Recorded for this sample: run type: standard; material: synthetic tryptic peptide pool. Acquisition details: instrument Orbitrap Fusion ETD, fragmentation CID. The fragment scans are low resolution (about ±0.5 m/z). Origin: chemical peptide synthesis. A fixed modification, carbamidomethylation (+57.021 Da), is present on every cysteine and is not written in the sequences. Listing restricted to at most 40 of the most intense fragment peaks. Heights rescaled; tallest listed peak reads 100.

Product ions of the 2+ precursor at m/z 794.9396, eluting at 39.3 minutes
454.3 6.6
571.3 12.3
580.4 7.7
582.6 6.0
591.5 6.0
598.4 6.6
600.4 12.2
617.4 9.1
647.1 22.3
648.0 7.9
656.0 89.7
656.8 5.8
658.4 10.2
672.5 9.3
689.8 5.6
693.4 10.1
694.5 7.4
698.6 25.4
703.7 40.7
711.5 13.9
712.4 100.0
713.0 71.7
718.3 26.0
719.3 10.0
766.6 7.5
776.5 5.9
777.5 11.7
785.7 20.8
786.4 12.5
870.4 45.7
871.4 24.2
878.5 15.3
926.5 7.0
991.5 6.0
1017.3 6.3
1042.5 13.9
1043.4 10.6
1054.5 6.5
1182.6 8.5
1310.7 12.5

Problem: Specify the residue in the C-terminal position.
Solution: F = phenylalanine.

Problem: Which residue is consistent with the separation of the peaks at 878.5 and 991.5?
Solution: Gap 113.0: leucine or isoleucine (L/I), residue mass 113.1.

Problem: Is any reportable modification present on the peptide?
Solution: No modification to report.

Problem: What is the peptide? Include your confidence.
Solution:
#1 ELQQVISQQKQIF, secure

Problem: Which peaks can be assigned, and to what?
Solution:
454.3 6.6 [unknown]
571.3 12.3 [unknown]
580.4 7.7 [b5-H2O]
582.6 6.0 [unknown]
591.5 6.0 [unknown]
598.4 6.6 [b5]
600.4 12.2 [unknown]
617.4 9.1 [unknown]
647.1 22.3 [unknown]
648.0 7.9 [unknown]
656.0 89.7 [b11^2+]
656.8 5.8 [unknown]
658.4 10.2 [unknown]
672.5 9.3 [unknown]
689.8 5.6 [unknown]
693.4 10.1 [b6-H2O]
694.5 7.4 [unknown]
698.6 25.4 [unknown]
703.7 40.7 [unknown]
711.5 13.9 [b6]
712.4 100.0 [b12^2+]
713.0 71.7 [unknown]
718.3 26.0 [unknown]
719.3 10.0 [unknown]
766.6 7.5 [unknown]
776.5 5.9 [unknown]
777.5 11.7 [unknown]
785.7 20.8 [unknown]
786.4 12.5 [unknown]
870.4 45.7 [unknown]
871.4 24.2 [unknown]
878.5 15.3 [y7]
926.5 7.0 [b8]
991.5 6.0 [y8]
1017.3 6.3 [unknown]
1042.5 13.9 [unknown]
1043.4 10.6 [unknown]
1054.5 6.5 [b9]
1182.6 8.5 [b10]
1310.7 12.5 [b11]

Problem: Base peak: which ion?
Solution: mz=712.4; ion=b12^2+; description=the first 12 residues (ELQQVISQQKQI), charge 2+

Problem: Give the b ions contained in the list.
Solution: b5, b6, b8, b9, b10, b11 and b12.